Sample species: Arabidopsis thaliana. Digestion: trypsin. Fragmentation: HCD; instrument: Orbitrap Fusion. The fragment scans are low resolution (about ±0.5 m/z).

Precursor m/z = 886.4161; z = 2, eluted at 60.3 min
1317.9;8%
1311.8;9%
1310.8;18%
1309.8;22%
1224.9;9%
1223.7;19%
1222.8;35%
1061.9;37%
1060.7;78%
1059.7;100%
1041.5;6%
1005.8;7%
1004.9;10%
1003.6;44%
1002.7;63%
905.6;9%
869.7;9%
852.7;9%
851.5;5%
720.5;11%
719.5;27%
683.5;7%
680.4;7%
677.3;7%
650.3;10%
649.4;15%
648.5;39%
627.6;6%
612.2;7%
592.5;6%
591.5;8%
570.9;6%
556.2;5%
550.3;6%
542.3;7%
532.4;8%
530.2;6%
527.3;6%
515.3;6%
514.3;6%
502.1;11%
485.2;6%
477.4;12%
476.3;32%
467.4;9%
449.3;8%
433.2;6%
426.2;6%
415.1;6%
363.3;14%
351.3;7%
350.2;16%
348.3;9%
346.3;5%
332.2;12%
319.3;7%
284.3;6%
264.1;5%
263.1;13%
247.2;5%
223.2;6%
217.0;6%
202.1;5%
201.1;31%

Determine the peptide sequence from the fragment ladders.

Converting the precursor at m/z 886.4161 (2+) to neutral mass gives 1770.818 Da.

The y-ion series, read from the C-terminus, with a start of 19.018 (water plus a proton):
y 363.3: +344.3 = a stretch of undetermined residues
y 476.3: +113.0 = L/I
y 591.5: +115.2 = D
y 648.5: +57.0 = G
y 719.5: +71.0 = A
y 905.6: +186.1 = W
y 1002.7: +97.1 = P
y 1059.7: +57.0 = G
y 1222.8: +163.1 = Y
y 1309.8: +87.0 = S
From the last y ion up to MH+: 462.0 = a stretch of undetermined residues

b series, read from the N-terminus, starting from a proton (1.007):
b2 201.1: +200.1 = a gap that fits A + E, or C + P, or L/I + S, or T + V (order open)
b3 348.3: +147.2 = F
b5 550.3: +202.0 = a gap that fits A + M, or C + V, or D + S, or T + T (order open)

Across the two ladders, b 348.3 to the complement of y 1309.8: 114.7 = D

These steps get as far as [200.1 Da]FDSYGPWAGDL[344.3 Da], leaving the gaps open. I and L are not distinguished.

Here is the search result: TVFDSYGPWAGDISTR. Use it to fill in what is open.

200.1 Da is TV, whose residues add up to 200.116.
344.3 Da is STR, whose residues add up to 344.181.
Calculated mass 1770.821 Da; observed 1770.818 Da.

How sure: confident, 99%
Assigned peaks:
- 363.3: y_3
- 476.3: y_4
- 591.5: y_5
- 648.5: y_6
- 719.5: y_7
- 905.6: y_8
- 1002.7: y_9
- 502.1: y_9²⁺
- 1059.7: y_10
- 1222.8: y_11
- 612.2: y_11²⁺
- 1309.8: y_12
- 201.1: b_2
- 348.3: b_3
- 550.3: b_5
- 346.3: y_3-NH3
- 532.4: b_5-H2O
- 477.4: y_4+i
- 649.4: y_6+i
- 720.5: y_7+i
- 1003.6: y_9+i
- 1060.7: y_10+i
- 1223.7: y_11+i
- 1310.8: y_12+i